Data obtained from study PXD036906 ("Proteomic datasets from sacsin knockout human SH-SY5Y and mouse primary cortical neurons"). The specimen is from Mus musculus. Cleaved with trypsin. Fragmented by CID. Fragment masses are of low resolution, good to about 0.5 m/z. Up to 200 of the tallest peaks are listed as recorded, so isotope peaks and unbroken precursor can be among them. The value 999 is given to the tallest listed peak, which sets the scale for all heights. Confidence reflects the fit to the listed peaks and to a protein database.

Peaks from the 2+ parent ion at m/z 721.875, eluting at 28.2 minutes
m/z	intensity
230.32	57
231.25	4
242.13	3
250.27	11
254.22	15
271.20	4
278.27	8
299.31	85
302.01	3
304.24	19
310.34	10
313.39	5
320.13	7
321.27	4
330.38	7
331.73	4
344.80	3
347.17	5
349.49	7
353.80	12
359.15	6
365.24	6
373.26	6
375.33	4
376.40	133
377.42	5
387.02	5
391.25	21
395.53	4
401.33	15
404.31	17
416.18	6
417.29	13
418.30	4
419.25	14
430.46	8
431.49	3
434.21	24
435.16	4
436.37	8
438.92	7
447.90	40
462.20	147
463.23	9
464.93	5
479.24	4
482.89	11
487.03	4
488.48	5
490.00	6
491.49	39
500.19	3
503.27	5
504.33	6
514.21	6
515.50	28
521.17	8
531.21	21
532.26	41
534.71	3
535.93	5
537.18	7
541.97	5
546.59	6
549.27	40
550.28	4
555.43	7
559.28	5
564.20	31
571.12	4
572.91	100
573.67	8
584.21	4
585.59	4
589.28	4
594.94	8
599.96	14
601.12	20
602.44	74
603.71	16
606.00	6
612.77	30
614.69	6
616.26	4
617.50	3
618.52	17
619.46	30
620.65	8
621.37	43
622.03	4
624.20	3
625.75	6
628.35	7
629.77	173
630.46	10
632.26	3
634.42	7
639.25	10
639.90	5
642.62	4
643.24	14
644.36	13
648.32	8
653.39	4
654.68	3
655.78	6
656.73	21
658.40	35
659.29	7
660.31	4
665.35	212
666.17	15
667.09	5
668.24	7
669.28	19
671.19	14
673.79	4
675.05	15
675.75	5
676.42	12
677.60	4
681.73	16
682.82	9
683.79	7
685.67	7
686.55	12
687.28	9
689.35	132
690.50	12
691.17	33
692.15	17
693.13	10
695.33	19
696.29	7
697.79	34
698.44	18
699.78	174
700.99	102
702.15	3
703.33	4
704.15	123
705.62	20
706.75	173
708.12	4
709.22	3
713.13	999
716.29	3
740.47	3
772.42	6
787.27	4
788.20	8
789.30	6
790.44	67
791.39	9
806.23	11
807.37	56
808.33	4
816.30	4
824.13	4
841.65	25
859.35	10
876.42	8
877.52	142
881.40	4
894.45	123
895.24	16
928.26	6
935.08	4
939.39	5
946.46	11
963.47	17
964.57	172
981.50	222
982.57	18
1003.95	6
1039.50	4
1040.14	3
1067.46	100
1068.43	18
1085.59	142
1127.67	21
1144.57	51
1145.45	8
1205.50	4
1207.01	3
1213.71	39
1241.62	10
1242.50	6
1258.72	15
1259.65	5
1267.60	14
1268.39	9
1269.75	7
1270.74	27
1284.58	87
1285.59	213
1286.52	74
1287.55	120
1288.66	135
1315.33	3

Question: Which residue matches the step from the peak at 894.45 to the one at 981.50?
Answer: Difference 87.05, in line with serine (S) (residue mass 87.03).

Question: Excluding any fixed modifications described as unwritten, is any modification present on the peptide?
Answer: Affirmative: acetylation on the N-terminus and a TMT 6/10/11-plex tag on K11.

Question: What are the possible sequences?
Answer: (ac)-AANYSSTSSRK(tmt)
Match confidence: almost certain
Also possible: none in contention

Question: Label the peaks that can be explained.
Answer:
m/z 713.13: parent-H2O^2+
m/z 981.50: y7
m/z 665.35: y10^2+
m/z 629.77: y9^2+
m/z 964.57: y7-NH3
m/z 462.20: b4
m/z 877.52: y6-NH3
m/z 376.40: y1
m/z 689.35: y4-NH3
m/z 894.45: y6
m/z 1067.46: b10
m/z 572.91: y8^2+
m/z 299.31: b3
m/z 602.44: y3-NH3
m/z 790.44: y5-NH3
m/z 1144.57: y8
m/z 447.90: y6^2+
m/z 549.27: b5
m/z 491.49: y7^2+
m/z 619.46: y3
m/z 515.50: y2-NH3
m/z 434.21: a4
m/z 1127.67: y8-NH3
m/z 531.21: b5-H2O
m/z 1068.43: b10 13C
m/z 982.57: y7 13C
m/z 690.50: y4-NH3 13C
m/z 791.39: y5-NH3 13C
m/z 463.23: b4 13C
m/z 620.65: y3 13C
m/z 1145.45: y8 13C
m/z 377.42: y1 13C
m/z 550.28: b5 13C

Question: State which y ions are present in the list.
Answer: y1, y3, y6, y7, y8, y9 and y10.

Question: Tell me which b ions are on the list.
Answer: b3, b4, b5 and b10.

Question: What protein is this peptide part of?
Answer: Transmembrane protein 43 (Tmem43, Q9DBS1), residues 2 to 12.